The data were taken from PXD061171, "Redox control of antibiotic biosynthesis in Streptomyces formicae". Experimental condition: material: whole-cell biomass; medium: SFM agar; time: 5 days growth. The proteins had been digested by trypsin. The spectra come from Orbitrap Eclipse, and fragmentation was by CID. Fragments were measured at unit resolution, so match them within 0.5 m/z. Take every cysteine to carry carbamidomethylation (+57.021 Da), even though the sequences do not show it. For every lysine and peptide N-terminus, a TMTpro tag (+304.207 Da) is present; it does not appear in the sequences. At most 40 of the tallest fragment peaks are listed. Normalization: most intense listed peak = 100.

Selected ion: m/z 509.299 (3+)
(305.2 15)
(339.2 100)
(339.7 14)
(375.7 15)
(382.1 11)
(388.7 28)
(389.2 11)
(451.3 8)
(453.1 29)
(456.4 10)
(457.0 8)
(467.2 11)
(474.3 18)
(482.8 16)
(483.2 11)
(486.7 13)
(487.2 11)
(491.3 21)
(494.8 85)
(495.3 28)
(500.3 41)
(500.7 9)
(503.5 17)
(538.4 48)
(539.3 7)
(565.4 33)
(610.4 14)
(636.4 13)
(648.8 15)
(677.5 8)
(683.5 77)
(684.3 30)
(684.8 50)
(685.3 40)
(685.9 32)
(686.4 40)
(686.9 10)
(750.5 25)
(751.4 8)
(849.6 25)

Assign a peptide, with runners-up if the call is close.
- RTDVPDSK	99%

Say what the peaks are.
- 339.2: b3^2+
- 494.8: b6^2+
- 538.4: y2
- 388.7: b4^2+
- 750.5: y4
- 849.6: y5
- 503.5: precursor-H2O^3+
- 482.8: y6^2+
- 375.7: y4^2+
- 636.4: y3-NH3
- 751.4: y4 M+1
- 451.3: y1
- 677.5: b3
- 539.3: y2 M+1

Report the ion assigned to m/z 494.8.
m/z: 494.8 | Ion: b6^2+ | Description: the first 6 residues (RTDVPD), charge 2+

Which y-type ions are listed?
y1, y2, y4, y5 and y6.

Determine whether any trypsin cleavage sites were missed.
1, on the C-terminal side of R1.

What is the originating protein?
DUF3558 domain-containing protein (KY5_4573c, A0A291QD14), residues 288 to 295.